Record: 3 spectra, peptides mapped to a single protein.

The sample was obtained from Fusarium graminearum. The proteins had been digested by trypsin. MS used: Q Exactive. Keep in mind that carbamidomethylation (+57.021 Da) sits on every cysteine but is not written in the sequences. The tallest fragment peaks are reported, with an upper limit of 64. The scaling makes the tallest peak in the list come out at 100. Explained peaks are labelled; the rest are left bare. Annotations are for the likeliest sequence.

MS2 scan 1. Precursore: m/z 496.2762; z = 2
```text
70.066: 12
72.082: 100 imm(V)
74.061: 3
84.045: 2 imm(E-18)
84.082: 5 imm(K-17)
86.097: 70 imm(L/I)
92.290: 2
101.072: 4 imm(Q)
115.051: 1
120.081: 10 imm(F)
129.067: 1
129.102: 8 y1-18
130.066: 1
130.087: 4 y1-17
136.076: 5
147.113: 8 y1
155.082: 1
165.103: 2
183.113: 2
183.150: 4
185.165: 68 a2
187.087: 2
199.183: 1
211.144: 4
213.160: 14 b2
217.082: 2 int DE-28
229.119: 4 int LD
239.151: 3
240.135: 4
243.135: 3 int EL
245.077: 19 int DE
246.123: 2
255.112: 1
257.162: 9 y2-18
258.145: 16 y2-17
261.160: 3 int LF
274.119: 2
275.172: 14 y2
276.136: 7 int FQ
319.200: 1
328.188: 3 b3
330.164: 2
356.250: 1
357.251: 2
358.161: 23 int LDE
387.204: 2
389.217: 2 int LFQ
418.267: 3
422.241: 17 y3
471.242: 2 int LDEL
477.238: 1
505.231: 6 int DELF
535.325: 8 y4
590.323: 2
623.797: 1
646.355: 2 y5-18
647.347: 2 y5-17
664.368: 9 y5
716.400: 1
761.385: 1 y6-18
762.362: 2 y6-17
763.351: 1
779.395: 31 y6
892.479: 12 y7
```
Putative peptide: VLDELFQK
Match probability: 99%

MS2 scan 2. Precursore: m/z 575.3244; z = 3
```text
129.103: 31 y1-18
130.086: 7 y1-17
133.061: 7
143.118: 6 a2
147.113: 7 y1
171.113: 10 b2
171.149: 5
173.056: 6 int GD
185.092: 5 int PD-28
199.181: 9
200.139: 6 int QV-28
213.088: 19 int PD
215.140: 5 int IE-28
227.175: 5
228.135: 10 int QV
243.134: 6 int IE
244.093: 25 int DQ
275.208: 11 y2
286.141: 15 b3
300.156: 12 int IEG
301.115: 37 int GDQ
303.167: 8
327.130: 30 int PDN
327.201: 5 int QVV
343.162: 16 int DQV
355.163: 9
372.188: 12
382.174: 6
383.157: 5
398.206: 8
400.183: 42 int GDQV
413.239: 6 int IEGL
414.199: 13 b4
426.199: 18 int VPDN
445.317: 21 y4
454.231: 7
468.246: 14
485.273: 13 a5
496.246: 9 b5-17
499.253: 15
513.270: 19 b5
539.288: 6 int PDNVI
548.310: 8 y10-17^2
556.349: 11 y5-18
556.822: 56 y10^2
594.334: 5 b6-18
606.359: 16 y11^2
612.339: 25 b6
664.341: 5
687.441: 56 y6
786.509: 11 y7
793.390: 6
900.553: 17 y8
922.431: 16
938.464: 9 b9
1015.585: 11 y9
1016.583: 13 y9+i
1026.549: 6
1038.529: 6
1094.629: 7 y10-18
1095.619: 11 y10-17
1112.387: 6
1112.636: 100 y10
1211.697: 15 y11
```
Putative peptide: IGDQVVPDNVIEGLKK
Match probability: 99%

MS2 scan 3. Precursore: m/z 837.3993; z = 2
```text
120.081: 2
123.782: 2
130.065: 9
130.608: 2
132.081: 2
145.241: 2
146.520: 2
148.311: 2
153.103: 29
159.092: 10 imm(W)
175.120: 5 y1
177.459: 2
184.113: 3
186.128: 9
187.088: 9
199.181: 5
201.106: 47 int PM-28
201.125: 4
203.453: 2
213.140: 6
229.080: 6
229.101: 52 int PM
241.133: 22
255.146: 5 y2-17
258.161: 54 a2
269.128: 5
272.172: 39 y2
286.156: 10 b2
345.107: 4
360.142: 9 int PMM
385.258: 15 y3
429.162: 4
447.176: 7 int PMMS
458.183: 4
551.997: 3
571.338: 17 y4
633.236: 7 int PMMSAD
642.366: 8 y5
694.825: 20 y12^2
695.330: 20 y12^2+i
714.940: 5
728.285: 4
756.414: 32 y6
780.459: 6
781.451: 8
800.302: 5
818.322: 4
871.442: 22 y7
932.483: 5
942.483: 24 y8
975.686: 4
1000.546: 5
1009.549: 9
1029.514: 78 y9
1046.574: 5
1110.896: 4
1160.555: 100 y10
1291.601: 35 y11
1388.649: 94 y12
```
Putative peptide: WVPMMSADNAWLPR
Match probability: 99%

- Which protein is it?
  Elongation factor 3 (FUG_LOCUS416569, A0A2H3GMK4, Gibberella zeae).

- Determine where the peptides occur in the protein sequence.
  VLDELFQK (11-18), IGDQVVPDNVIEGLKK (43-58), WVPMMSADNAWLPR (840-853).

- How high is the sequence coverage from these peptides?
  In residues: 38 of 1055, or 4%.